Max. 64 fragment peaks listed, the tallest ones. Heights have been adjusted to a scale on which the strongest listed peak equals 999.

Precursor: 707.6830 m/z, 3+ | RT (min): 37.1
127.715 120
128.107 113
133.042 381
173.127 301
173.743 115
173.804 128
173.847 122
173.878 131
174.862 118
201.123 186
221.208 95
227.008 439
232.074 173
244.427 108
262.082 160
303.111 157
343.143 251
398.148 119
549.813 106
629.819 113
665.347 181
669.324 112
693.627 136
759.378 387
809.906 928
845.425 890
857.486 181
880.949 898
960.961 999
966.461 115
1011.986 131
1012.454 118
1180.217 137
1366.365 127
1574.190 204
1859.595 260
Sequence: VTC[Carbamidomethyl]AATTSAMNRPVQGGMIR (prob. 90%)
Mods: carbamidomethylation on C3
Chemical formula: C85H149N29O28S3
Theoretical neutral mass: 2120.0289 Da
Error: -0.8 ppm
Intensity explained: 65%
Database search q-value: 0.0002
Species: Homo sapiens
Precursor neutral mass: 2120.027 Da
Order taken from the database: V1-T2, T7-S8, M10-R20
Ions assigned: y11++ 629.819 | y12++ 665.347 | y14++ 759.378 | y15++ 809.906 | y16++ 845.425 | y17++ 880.949 | y18++ 960.961 | b2+ 201.123 | b3-H2O+ 343.143 | a2+ 173.127 | internal-C[Carbamidomethyl]A 232.074 | internal-TC[Carbamidomethyl] 262.082 | internal-C[Carbamidomethyl]AA 303.111 | imm. C(cam) 133.042

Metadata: Origin (species): Homo sapiens. Sample conditions: treatment: bait: KAT6A-TIF2 fusion. Peptides were generated by digestion with trypsin. The instrument in this experiment was Orbitrap Exploris 480; ions were fragmented by HCD.